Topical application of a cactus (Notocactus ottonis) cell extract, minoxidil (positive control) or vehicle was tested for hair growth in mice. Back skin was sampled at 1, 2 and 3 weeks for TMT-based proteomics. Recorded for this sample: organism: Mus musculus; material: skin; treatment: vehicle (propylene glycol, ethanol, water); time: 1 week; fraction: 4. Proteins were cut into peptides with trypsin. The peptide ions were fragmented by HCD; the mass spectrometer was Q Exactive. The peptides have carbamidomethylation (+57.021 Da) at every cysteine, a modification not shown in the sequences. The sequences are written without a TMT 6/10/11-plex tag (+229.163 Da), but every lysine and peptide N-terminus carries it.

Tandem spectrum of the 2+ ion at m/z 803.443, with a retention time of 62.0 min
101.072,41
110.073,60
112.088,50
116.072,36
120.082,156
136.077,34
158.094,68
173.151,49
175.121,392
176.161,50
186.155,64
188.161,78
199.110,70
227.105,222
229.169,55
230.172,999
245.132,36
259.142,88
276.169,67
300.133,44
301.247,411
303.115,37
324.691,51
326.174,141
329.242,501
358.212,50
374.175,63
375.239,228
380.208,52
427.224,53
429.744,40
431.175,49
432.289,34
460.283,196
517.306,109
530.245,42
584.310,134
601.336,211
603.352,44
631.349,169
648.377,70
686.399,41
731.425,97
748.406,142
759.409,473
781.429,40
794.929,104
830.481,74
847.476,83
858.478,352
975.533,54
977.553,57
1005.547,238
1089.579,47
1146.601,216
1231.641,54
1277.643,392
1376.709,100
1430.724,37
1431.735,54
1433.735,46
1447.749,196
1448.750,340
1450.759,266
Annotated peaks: Q immonium (101.072), R-NH3 immonium (112.088), F immonium (120.082), y1-NH3 (158.094), y1 (175.121), internal PE-CO (199.110), internal PE (227.105), whole tag (230.172), internal FP (245.132), y2-NH3 (259.142), y2 (276.169), internal GNQ (300.133), a1 (301.247), internal MGN (303.115), internal PEV (326.174), b1 (329.242), y3-NH3 (358.212), internal FPE (374.175), y3 (375.239), internal PEVT (427.224), internal MGNQ (431.175), a2 (432.289), b2 (460.283), b3 (517.306), y5-NH3 (584.310), y5 (601.336), a4 (603.352), b4 (631.349), y6 (748.406), b5 (759.409), p-NH3 2+ (794.929), a6 (830.481), y7 (847.476), b6 (858.478), y8 (975.533), a7 (977.553), b7 (1005.547), y9 (1089.579), y10 (1146.601), b9 (1231.641), y11 (1277.643)
Suggested sequence: VMGNQVFPEVTR [99%]
Modifications: only the fixed ones
Chemical formula: C68[13C]4H117N18[15N]O20S
Cleavages seen: 10 of 11
Protein match: Plakophilin-1 (Pkp1, P97350)
Protein positions: 611-622
Neutral mass: 1604.871 Da
Order not shown by the fragments: P8-E9